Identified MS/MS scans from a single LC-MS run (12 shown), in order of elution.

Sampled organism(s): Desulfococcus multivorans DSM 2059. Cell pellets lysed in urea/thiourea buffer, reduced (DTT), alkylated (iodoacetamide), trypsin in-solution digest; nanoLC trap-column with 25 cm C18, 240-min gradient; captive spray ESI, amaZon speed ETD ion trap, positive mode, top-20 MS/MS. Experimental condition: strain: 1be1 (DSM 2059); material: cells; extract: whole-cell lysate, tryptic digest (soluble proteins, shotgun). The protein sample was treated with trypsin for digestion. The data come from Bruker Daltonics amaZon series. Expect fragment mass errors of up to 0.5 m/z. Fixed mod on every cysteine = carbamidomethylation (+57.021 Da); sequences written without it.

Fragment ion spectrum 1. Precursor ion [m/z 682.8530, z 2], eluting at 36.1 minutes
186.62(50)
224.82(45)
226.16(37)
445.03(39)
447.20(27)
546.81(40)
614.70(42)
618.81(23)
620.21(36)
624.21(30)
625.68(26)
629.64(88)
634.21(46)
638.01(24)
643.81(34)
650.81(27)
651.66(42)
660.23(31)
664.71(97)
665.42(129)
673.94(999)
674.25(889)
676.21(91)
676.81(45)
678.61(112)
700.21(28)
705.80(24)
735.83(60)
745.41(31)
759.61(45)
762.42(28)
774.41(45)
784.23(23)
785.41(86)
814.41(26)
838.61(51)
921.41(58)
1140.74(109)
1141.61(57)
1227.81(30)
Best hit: HSGYTGGLTATTAK (highly likely)
Mods: none
Matched intensity: 35%
Source protein: Large ribosomal subunit protein uL13 (rplM, S7TS63)
Identified fragments: precursor-18(2+) = 673.94 | y12 = 1140.74 | y12+i = 1141.61 | b2 = 224.82 | b4 = 445.03 | b7 = 660.23 | y8 = 762.42

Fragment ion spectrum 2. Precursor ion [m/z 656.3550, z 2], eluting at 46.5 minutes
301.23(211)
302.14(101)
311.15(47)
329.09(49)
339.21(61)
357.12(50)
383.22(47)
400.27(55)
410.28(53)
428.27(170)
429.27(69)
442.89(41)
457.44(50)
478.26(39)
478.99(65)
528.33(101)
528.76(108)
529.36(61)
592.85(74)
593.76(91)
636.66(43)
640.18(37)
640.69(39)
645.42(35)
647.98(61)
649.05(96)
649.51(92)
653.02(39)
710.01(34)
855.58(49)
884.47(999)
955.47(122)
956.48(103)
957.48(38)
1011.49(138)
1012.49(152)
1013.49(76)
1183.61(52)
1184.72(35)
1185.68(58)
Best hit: GAEVAPSGWRPGK (highly likely)
Mods: none
Matched intensity: 56%
Source protein: Alkyl hydroperoxide reductase C (dsmv_3169, S7TDC0)
Identified fragments: y8 = 884.47 | y3 = 301.23 | b5 = 428.27 | b10 = 1011.49 | y9 = 955.47 | b5+i = 429.27 | b4-18 = 339.21 | a5 = 400.27 | b5-18 = 410.28 | y11 = 1183.61 | b4 = 357.12 | a4 = 329.09 | y8(2+) = 442.89 | y9(2+) = 478.26 | y11+i = 1184.72

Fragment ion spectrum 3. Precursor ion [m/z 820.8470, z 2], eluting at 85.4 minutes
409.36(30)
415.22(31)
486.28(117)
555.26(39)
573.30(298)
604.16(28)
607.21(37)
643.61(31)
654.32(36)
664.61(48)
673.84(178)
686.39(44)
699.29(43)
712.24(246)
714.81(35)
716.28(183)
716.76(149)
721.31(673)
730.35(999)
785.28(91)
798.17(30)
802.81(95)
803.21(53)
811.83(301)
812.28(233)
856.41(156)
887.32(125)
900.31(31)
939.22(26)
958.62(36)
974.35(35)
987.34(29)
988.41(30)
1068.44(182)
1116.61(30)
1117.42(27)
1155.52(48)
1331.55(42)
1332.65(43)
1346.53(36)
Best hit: KGTGAASPADMEDDLY (almost certain)
Mods: none
Matched intensity: 67%
Source protein: Chaperonin GroEL (groEL, S7TTN3)
Identified fragments: b15(2+) = 730.35 | b15-18(2+) = 721.31 | precursor-18(2+) = 811.83 | b7 = 573.30 | y9 = 1068.44 | b14(2+) = 673.84 | b10 = 856.41 | b6 = 486.28 | y6 = 785.28 | y10 = 1155.52 | b7-18 = 555.26 | b14 = 1346.53 | y5 = 654.32 | y7 = 900.31 | b5 = 415.22 | b12 = 1116.61 | b11 = 987.34 | b12+i = 1117.42

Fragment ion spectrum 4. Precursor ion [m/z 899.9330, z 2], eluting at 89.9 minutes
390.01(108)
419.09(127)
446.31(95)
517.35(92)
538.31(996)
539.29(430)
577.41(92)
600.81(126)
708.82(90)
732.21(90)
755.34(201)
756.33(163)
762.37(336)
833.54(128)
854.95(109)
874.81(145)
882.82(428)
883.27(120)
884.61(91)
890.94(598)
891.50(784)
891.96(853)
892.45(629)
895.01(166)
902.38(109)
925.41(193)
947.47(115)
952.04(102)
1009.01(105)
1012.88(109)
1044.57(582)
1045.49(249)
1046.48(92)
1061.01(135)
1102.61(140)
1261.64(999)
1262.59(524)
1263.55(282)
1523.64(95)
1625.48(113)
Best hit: FKFDGCPNGCVASIAR (highly likely)
Mods: only the fixed ones
Matched intensity: 51%
Source protein: Sulfite reductase, dissimilatory-type alpha subunit (dsmv_2205, S7TVX7)
Identified fragments: y12 = 1261.64 | b4 = 538.31 | precursor-18(2+) = 890.94 | y10 = 1044.57 | y12+i = 1262.59 | b4+i = 539.29 | y14(2+) = 762.37 | y10+i = 1045.49 | b6 = 755.34 | y8 = 833.54 | y9 = 947.47 | y4 = 446.31 | y14 = 1523.64 | b5-18 = 577.41 | y5 = 517.35

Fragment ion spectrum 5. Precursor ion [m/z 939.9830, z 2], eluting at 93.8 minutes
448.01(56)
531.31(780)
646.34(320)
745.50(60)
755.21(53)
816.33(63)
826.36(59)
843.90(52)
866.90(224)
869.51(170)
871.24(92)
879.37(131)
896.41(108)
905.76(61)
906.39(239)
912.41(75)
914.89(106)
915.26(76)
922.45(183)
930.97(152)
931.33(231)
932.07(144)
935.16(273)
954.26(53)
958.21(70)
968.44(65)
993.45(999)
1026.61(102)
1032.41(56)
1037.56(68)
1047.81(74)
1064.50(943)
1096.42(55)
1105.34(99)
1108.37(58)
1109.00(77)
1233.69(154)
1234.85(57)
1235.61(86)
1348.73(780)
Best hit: IHAENVLTGQAVDPGMVK (highly likely)
Mods: none
Matched intensity: 36%
Source protein: NADH:flavin oxidoreductase/NADH oxidase (dsmv_1144, S7VBX6)
Identified fragments: y5 = 531.31 | b13 = 1348.73 | y6 = 646.34 | precursor-18(2+) = 931.33 | b17(2+) = 866.90 | b12 = 1233.69 | y8 = 816.33 | y7 = 745.50 | b12+i = 1234.85

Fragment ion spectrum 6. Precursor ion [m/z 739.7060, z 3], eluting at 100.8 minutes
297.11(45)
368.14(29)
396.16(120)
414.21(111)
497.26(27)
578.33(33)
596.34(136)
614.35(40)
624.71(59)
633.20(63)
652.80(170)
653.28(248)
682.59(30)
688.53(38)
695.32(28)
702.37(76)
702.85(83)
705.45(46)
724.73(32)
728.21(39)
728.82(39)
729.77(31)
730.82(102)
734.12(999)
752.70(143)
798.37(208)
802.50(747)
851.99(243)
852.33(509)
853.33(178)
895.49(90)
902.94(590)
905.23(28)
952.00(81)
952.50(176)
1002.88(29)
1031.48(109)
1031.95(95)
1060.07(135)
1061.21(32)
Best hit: VGGTVTVVTVGDDESEEVLRR (almost certain)
Mods: none
Matched intensity: 66%
Source protein: Electron transfer flavoprotein alpha/beta-subunit (dsmv_3830, S7U393)
Identified fragments: precursor-18(3+) = 734.12 | y14(2+) = 802.50 | y16(2+) = 902.94 | y15(2+) = 852.33 | y11(2+) = 653.28 | y13(2+) = 752.70 | b5-18 = 396.16 | b5 = 414.21 | y19(2+) = 1031.48 | b10-18 = 895.49 | y17(2+) = 952.00 | y12(2+) = 702.37 | b4-18 = 297.11 | b7 = 614.35 | y18(2+) = 1002.88 | b8-18 = 695.32 | b6-18 = 497.26

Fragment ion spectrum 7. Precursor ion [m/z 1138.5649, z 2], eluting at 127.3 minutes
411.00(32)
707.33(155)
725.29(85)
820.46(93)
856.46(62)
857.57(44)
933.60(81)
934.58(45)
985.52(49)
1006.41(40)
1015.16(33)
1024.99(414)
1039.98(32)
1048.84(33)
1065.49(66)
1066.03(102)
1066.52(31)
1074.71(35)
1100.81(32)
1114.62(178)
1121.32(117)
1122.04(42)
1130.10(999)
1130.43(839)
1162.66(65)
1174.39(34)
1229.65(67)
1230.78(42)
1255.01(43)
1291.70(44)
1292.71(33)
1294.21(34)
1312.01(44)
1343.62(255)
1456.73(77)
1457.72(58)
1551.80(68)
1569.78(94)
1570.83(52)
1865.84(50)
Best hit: LNHLNDILNDEEMSNLYTK (almost certain)
Mods: none
Matched intensity: 62%
Source protein: Small ribosomal subunit protein uS2 (rpsB, S7TWG9)
Identified fragments: precursor-17(2+) = 1130.43 | y17(2+) = 1024.99 | y11 = 1343.62 | y9 = 1114.62 | b6 = 707.33 | y13 = 1569.78 | b7 = 820.46 | y6 = 725.29 | b8 = 933.60 | y12 = 1456.73 | y10 = 1229.65 | b10 = 1162.66 | y7 = 856.46 | y12+i = 1457.72 | y13+i = 1570.83 | b16 = 1865.84 | y8 = 985.52 | b8+i = 934.58 | b11 = 1291.70 | y7+i = 857.57 | y10+i = 1230.78 | b11+i = 1292.71 | b17(2+) = 1015.16

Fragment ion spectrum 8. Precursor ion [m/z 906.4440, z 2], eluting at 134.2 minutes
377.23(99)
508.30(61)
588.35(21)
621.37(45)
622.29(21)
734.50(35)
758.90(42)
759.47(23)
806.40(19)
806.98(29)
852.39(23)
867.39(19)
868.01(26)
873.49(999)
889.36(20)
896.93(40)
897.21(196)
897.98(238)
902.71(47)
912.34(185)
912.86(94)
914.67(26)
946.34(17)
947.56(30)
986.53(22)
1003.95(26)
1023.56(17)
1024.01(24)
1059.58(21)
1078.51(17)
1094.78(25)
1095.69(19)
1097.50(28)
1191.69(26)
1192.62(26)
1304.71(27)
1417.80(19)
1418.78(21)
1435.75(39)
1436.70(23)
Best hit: TVAETSEFNVILMTEK (highly likely)
Mods: none
Matched intensity: 26%
Source protein: CO dehydrogenase/acetyl-CoA synthase delta subunit, TIM barrel (dsmv_0561, S7TGG6)
Identified fragments: precursor-18(2+) = 897.21 | y3 = 377.23 | y4 = 508.30 | y5 = 621.37 | b13 = 1435.75 | y6 = 734.50 | y8 = 947.56 | b12 = 1304.71 | b11 = 1191.69 | y9 = 1094.78 | b13+i = 1436.70 | b13-17 = 1418.78 | y5+i = 622.29 | y9+i = 1095.69 | b13-18 = 1417.80 | b10 = 1078.51

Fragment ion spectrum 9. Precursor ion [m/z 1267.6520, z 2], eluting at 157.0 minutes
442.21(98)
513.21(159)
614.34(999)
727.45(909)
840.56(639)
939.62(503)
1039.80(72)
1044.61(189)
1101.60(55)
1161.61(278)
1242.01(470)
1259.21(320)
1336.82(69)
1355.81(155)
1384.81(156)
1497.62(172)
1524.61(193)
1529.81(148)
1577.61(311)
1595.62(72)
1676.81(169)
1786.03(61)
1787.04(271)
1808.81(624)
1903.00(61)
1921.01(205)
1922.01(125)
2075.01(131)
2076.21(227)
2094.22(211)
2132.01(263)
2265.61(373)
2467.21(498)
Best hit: IIGTNSYEETADSDVVIITAGIPR (highly likely)
Mods: none
Matched intensity: 53%
Source protein: Malate dehydrogenase (mdh, S7TQA2)
Identified fragments: y6 = 614.34 | y7 = 727.45 | y8 = 840.56 | y9 = 939.62 | b11-18 = 1161.61 | b21-18 or y20-18 = 2132.01 | b18 = 1921.01 | b16-18 = 1676.81 | y5 = 513.21 | y13 = 1355.81 | b20-18 = 2075.01 | b18+i = 1922.01 | y4 = 442.21 | b15 = 1595.62 | y17 = 1786.03 | b18-18 = 1903.00

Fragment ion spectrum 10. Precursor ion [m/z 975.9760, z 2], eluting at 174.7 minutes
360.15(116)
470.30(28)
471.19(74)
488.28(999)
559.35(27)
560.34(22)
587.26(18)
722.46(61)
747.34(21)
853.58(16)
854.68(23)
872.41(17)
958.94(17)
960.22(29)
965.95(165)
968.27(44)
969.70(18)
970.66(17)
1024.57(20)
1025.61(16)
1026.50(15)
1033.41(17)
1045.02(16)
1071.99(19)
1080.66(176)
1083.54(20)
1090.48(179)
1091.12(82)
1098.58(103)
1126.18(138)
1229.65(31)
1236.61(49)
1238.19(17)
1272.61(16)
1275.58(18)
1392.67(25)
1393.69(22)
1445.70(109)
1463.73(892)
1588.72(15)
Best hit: GLNALWTDGGLMYAPPFK (highly likely)
Mods: none
Matched intensity: 69%
Source protein: ABC-type transporter, periplasmic subunit family 3 (dsmv_3529, S7ULR5)
Identified fragments: y4 = 488.28 | b14 = 1463.73 | y10 = 1080.66 | b14-18 = 1445.70 | b11 = 1098.58 | y4-17 = 471.19 | y6 = 722.46 | b12 = 1229.65 | y4-18 = 470.30 | y5 = 559.35 | b13 = 1392.67 | b13+i = 1393.69

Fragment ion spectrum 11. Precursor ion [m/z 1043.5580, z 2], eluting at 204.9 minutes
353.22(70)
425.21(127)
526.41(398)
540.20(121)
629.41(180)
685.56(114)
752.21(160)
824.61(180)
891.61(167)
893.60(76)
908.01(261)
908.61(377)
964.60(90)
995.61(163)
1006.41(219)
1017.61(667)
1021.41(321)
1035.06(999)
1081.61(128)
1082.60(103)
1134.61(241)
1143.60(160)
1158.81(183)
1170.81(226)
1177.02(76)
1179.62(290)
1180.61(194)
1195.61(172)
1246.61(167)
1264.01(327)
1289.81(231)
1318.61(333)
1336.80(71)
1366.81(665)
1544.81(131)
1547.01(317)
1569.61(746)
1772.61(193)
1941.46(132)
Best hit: ASIYNATGIDAVSALVDFMK (highly likely)
Mods: none
Matched intensity: 23%
Source protein: Phosphoserine aminotransferase (serC, S7U1G3)
Identified fragments: b13 = 1264.01 | b16 = 1547.01 | y17(2+) = 908.01 | b10 = 1006.41 | b12-18 = 1158.81 | y11 = 1195.61 | b9 = 891.61 | b13-17 = 1246.61 | y3 = 425.21 | y4 = 540.20 | y18(2+) = 964.60 | y8-17 = 893.60

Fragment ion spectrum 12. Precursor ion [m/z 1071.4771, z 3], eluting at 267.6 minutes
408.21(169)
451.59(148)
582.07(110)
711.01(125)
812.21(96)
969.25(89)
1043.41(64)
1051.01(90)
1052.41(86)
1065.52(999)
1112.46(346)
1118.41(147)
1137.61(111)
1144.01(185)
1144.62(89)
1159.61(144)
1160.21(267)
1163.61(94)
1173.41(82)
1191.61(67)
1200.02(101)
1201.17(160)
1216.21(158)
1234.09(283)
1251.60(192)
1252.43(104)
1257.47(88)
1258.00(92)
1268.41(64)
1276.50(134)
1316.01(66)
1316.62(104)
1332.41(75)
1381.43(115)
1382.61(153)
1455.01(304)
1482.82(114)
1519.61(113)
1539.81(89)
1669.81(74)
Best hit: MGADWVANFLETGFEVIGYDANTEMFER (highly likely)
Mods: none
Matched intensity: 52%
Source protein: 3-hydroxyacyl-CoA dehydrogenase NAD-binding protein (dsmv_3638, S7T603)
Identified fragments: precursor-18(3+) = 1065.52 | y9 = 1112.46 | b26(2+) = 1455.01 | b23(2+) = 1251.60 | b21(2+) = 1144.01 | b22(2+) = 1201.17 | y5 = 711.01 | b25(2+) = 1381.43 | b27(2+) = 1519.61 | y4 = 582.07 | y6 = 812.21 | b19(2+) = 1051.01 | b18(2+) = 969.25 | y10-18 = 1257.47 | y11 = 1332.41 | b24(2+) = 1316.01